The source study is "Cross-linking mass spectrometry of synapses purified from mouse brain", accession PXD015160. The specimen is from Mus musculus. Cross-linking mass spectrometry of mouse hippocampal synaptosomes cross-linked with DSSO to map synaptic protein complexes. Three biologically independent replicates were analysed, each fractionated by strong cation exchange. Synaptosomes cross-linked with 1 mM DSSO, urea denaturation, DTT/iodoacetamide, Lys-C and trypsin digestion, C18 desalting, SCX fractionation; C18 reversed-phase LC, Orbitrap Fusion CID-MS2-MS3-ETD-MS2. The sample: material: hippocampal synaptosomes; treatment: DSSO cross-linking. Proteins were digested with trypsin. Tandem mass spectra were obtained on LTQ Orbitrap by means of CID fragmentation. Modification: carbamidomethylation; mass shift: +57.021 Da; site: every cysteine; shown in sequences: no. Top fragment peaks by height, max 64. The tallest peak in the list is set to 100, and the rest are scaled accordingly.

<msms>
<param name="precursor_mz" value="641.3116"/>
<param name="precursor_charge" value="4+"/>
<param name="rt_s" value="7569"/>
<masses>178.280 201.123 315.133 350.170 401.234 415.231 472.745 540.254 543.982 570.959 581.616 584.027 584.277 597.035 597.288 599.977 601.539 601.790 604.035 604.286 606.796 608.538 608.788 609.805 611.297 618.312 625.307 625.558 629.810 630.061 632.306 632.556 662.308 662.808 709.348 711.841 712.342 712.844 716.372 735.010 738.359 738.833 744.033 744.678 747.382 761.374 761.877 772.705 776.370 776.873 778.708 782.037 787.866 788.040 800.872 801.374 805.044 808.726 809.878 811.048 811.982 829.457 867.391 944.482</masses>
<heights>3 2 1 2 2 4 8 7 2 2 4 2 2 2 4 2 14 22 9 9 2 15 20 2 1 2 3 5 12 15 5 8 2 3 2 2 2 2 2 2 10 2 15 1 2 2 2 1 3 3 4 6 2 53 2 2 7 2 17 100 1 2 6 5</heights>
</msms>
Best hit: SIDRPFIDPQRYEEEHLSW(diox)L (0.40)
Fragment matches: 350.170 y2; 809.878 y12 2+; 540.254 y12 3+; 867.391 y13 2+; 788.040 y18 3+; 201.123 b2; 716.372 b6; 829.457 b7; 415.231 b7 2+; 944.482 b8; 472.745 b8 2+; 709.348 b17 3+; 738.359 b18 3+; 811.048 b19 3+; 800.872 y12-H2O 2+; 801.374 y12-H2O 2+ isotope